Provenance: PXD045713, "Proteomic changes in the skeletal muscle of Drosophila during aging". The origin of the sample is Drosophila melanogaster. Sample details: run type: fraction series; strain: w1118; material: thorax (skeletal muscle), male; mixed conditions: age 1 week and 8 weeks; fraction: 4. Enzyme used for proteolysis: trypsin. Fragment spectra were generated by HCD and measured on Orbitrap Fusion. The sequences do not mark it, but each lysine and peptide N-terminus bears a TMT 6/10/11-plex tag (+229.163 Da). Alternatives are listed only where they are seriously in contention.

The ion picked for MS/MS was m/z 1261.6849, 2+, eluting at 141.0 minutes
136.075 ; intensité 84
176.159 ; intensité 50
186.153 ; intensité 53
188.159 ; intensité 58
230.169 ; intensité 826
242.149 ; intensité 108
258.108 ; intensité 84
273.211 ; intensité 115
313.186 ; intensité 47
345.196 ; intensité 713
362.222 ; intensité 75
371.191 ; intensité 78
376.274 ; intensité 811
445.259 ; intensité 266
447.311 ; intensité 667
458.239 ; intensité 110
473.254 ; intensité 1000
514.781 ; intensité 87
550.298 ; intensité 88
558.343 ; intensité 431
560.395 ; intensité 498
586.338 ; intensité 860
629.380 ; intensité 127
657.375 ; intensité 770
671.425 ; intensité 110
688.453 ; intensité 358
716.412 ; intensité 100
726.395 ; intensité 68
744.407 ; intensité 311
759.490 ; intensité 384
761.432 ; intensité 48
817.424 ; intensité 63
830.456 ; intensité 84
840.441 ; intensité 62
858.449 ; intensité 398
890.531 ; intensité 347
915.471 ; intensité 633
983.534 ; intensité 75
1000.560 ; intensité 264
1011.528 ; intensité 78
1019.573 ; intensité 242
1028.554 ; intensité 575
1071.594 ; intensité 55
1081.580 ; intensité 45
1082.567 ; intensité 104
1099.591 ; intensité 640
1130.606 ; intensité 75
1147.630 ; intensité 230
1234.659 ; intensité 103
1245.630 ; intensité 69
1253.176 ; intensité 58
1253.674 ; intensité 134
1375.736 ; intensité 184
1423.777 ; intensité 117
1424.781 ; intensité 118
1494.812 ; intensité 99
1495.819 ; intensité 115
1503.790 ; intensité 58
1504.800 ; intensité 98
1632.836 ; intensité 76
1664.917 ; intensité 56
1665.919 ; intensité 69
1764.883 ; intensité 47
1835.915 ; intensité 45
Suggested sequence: DQLASNGLAYLQEMAQLAK 99%
Formula: C105[13C]8H186N26[15N]2O34S | Theoretical neutral mass: 2521.3616 Da | Error: -2.5 ppm | Explained intensity: 93% | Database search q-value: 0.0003 | Protein match: Isoform B of V-type proton ATPase subunit H (VhaSFD, Q9V3J1-2) | Protein positions: 167-185 | Protein's organism: Drosophila melanogaster | Precursor neutral mass: 2521.355 Da | Residues the ladder does not order: Y10-L11
Annotation: [(473.254, "b2"), (586.338, "b3"), (230.169, "whole tag"), (376.274, "y1"), (657.375, "b4"), (345.196, "b1"), (447.311, "y2"), (1099.591, "b9"), (915.471, "b7"), (1028.554, "b8"), (560.395, "y3"), (558.343, "a3"), (858.449, "b6"), (759.490, "y5"), (688.453, "y4"), (890.531, "y6"), (744.407, "b5"), (445.259, "a2"), (1000.560, "a8"), (1019.573, "y7"), (1147.630, "y8"), (1375.736, "b11"), (1253.674, "parent-NH3++ 13C"), (629.380, "a4"), (1424.781, "y10 13C"), (1423.777, "y10"), (1495.819, "y11 13C"), (671.425, "y4-NH3"), (242.149, "internal QL"), (1082.567, "b9-NH3"), (716.412, "a5"), (1494.812, "y11"), (1504.800, "b12 13C"), (258.108, "internal QE"), (830.456, "a6"), (136.075, "immonium Y"), (1011.528, "b8-NH3"), (371.191, "internal LQE"), (1632.836, "b13"), (1130.606, "y8-NH3"), (1665.919, "y13 13C"), (1245.630, "b10-NH3"), (726.395, "b5-H2O"), (840.441, "b6-H2O"), (1503.790, "b12"), (1253.176, "parent-NH3++"), (1664.917, "y13"), (1071.594, "a9"), (313.186, "internal QLA"), (1081.580, "b9-H2O")]